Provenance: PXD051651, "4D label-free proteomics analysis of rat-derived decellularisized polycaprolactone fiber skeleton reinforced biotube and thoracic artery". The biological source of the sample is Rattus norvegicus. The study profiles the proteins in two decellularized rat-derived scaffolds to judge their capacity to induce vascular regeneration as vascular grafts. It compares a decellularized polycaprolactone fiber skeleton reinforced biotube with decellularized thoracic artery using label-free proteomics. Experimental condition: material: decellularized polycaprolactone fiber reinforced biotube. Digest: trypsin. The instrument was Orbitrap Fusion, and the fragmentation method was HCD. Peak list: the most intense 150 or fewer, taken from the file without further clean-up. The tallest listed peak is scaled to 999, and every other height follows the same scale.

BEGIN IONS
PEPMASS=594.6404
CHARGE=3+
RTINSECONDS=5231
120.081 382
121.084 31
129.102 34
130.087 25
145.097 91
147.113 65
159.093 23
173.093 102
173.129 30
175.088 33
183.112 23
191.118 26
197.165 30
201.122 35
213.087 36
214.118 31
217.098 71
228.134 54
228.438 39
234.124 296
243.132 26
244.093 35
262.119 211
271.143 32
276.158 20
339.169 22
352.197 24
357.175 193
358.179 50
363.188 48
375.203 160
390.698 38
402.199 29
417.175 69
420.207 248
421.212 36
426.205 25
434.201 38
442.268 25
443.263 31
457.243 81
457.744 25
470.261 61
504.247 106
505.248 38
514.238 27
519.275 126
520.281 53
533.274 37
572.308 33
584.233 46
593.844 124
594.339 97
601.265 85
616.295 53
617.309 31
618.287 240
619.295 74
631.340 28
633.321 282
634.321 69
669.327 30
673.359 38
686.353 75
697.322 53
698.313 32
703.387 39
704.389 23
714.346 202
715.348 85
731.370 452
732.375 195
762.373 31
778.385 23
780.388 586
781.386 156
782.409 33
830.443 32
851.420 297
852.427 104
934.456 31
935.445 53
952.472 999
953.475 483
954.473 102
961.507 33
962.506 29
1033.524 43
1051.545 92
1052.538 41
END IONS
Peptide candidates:
1. NFLENLVTAFNVGSEK 99%
Modifications: none; Elemental formula: C80H124N20O26; Theoretical neutral mass: 1780.8996 Da; Precursor error: -0.1 ppm; Matched intensity: 83%; Backbone bonds with an ion: 14 of 15; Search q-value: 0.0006; Order taken from the database: N1-F2
Fragment assignments: 120.08 -> immonium F | 121.08 -> immonium F iso1 | 129.10 -> y1-H2O | 130.09 -> y1-NH3 | 147.11 -> y1 | 173.09 -> y3-H2O++ | 173.13 -> VT-CO internal | 183.11 -> VT-H2O internal | 201.12 -> VT internal | 214.12 -> NV internal | 228.13 -> NL internal | 234.12 -> a2 | 243.13 -> LE internal | 244.09 -> EN internal | 262.12 -> b2 | 276.16 -> y2 | 339.17 -> LEN-H2O internal | 357.18 -> LEN internal | 358.18 -> LEN internal iso1 | 363.19 -> y3 | 375.20 -> b3 | 390.70 -> y7++ | 402.20 -> y4-H2O | 420.21 -> y4 | 421.21 -> y4 iso1 | 434.20 -> TAFN internal | 470.26 -> LENL internal | 504.25 -> b4 | 505.25 -> b4 iso1 | 519.28 -> y5 | 520.28 -> y5 iso1 | 601.27 -> b5-NH3 | 616.30 -> y6-NH3 | 618.29 -> b5 | 619.30 -> b5 iso1 | 633.32 -> y6 | 634.32 -> y6 iso1 | 714.35 -> b6-NH3 | 715.35 -> b6-NH3 iso1 | 731.37 -> b6 | 732.38 -> b6 iso1 | 762.37 -> y7-H2O | 780.39 -> y7 | 781.39 -> y7 iso1 | 830.44 -> b7 | 851.42 -> y8 | 852.43 -> y8 iso1 | 934.46 -> y9-H2O | 935.45 -> y9-NH3 | 952.47 -> y9 | 953.48 -> y9 iso1 | 954.47 -> y9 iso2 | 1033.52 -> y10-H2O | 1051.55 -> y10